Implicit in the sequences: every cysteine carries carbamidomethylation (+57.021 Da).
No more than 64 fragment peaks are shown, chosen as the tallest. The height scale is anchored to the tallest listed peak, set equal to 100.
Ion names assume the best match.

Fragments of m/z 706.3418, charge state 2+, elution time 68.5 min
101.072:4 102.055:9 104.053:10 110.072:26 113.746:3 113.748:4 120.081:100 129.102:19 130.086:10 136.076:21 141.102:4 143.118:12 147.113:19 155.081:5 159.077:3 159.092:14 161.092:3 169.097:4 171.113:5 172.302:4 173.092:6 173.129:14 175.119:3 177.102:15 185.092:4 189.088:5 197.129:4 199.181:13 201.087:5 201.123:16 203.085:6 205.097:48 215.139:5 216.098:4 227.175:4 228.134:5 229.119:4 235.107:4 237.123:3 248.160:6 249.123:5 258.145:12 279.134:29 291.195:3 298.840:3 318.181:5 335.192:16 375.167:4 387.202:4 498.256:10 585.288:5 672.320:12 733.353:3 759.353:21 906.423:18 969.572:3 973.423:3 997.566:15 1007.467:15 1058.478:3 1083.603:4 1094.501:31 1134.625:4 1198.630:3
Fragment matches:
- 147.113: y1
- 248.160: y2
- 335.192: y3
- 498.256: y4
- 585.288: y5
- 672.320: y6
- 759.353: y7
- 906.423: y8
- 1007.467: y9
- 1094.501: y10
- 205.097: b2
- 318.181: b3
- 129.102: y1-H2O
- 130.086: y1-NH3
- 387.202: b4-H2O
- 177.102: a2
- 143.118: int. GL-CO
- 161.092: int. ST-CO
- 171.113: int. GL
- 173.129: int. LS-CO
- 189.088: int. ST
- 201.123: int. LS
- 235.107: int. FS
- 249.123: int. TF
- 258.145: int. GLS
- 120.081: imm F
- 136.076: imm Y
Assignment: FGLSTFSSSYSTK (confident, 99%)
Elemental formula: C64H94N14O22
Mass error: +1.7 ppm
Matched intensity: 66%
Bond coverage: 11 of 12
Observed mass: 1410.669 Da
Order not shown by the fragments: F1-G2

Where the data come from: The peptides come from proteins digested with trypsin. The mass spectrometer used for acquisition was Q Exactive.